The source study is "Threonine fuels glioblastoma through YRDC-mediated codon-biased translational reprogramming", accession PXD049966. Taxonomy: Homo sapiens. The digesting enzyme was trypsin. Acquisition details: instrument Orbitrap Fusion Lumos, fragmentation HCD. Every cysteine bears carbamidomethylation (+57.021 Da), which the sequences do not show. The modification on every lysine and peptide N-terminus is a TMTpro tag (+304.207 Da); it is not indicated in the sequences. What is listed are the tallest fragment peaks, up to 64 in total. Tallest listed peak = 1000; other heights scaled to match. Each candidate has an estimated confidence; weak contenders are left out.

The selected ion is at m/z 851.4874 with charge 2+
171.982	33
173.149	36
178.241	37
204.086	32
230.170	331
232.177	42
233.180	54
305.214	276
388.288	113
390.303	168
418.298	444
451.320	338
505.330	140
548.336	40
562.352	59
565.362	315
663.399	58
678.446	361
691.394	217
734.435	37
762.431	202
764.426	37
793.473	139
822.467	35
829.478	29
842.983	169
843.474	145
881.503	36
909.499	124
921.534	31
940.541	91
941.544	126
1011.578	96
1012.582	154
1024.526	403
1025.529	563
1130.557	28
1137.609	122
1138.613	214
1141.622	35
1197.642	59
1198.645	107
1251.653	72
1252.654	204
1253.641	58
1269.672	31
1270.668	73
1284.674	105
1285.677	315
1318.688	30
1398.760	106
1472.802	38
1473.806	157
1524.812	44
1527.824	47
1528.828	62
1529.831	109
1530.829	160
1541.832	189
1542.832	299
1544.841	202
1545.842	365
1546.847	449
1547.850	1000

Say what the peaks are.
- 305.214: whole tag
- 390.303: a1
- 418.298: b1
- 451.320: y1
- 505.330: b2
- 548.336: y2-NH3
- 562.352: b3
- 565.362: y2
- 663.399: a4
- 678.446: y3
- 691.394: b4
- 734.435: a5
- 762.431: b5
- 793.473: y4
- 881.503: a6
- 909.499: b6
- 940.541: y5
- 1011.578: y6
- 1024.526: b7
- 1137.609: b8
- 1197.642: y8
- 1251.653: b9
- 1284.674: y9

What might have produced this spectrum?
1. LSGEAFDINK (99%)

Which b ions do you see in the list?
b1, b2, b3, b4, b5, b6, b7, b8 and b9.

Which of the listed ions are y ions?
y1, y2, y3, y4, y5, y6, y8 and y9.

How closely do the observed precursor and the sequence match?
Expected m/z 851.4870; deviation +0.5 ppm.

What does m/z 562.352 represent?
m/z 562.352 is labelled b3, which refers to the first 3 residues (LSG), charge 1+.